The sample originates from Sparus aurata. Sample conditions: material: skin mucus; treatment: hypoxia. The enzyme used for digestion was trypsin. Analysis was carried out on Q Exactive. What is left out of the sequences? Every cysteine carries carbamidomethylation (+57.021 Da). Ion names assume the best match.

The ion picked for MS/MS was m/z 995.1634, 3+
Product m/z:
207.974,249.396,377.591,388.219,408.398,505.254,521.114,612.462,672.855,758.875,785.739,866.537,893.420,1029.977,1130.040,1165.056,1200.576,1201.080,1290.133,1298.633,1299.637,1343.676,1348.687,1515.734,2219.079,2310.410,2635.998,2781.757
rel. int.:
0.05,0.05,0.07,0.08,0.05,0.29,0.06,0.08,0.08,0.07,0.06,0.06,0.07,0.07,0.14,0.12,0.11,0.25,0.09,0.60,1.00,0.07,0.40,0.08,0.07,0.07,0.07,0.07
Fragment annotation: 505.25 is y4+, 1343.68 is y12+, 1515.73 is y14+, 1165.06 is y22++, 1200.58 is y23++, 1298.63 is y25++, 388.22 is b4+, 1201.08 is y23++ isotope
Leading candidate: TTGKPVAASLCIGPDGDLNRVSPGDCAVR
Assignment confidence: toss-up
Other contenders: nothing close
Observed mass: 2982.468 Da